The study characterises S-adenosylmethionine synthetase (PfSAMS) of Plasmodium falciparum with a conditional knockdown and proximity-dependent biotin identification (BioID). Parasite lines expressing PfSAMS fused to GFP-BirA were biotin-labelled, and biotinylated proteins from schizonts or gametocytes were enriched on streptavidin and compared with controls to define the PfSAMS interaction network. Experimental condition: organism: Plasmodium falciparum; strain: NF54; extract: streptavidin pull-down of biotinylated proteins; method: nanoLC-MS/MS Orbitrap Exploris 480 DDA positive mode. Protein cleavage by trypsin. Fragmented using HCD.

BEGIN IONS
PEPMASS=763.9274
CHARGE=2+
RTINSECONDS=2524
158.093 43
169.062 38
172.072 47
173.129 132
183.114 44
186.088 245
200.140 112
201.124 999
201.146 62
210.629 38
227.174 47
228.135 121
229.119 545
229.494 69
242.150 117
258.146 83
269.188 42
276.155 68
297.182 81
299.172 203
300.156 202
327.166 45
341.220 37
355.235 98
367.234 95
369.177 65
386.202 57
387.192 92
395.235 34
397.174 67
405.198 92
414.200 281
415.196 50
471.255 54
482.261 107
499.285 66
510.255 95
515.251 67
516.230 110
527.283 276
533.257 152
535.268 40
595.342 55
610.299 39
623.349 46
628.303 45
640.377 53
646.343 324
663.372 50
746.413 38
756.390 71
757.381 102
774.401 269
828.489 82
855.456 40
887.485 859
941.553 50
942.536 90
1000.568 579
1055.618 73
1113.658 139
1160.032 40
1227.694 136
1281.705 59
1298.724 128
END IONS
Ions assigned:
* 276.155 = y2 +EK
* 405.198 = y3 +E
* 533.257 = y4 +Q
* 646.343 = y5 +L
* 774.401 = y6 +Q
* 887.485 = y7 +L
* 1000.568 = y8 +I
* 1113.658 = y9 +L
* 1227.694 = y10 +N
* 1298.724 = y11 +A
* 229.119 = b2 +DI
* 300.156 = b3 +A
* 414.200 = b4 +N
* 527.283 = b5 +L
* 258.146 = y2-H2O
* 387.192 = y3-H2O
* 515.251 = y4-H2O
* 516.230 = y4-NH3
* 756.390 = y6-H2O
* 757.381 = y6-NH3
* 1281.705 = y11-NH3
* 397.174 = b4-NH3
* 510.255 = b5-NH3
* 201.124 = a2
* 386.202 = a4
* 499.285 = a5
* 158.093 = internal AN-CO
* 186.088 = internal AN
* 200.140 = internal NL-CO
* 227.174 = internal LI
* 228.135 = internal NL
* 242.150 = internal LQ
* 299.172 = internal IAN
* 341.220 = internal NLI
* 355.235 = internal ILQ
Peptide: DIANLILQLQEEK
Chance of being right: 0.99
Molecular formula: C67H115N17O23
Precursor error: +3.3 ppm
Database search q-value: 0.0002
Neutral mass: 1525.840 Da
Stretches of unproven order: D1-I2, E12-K13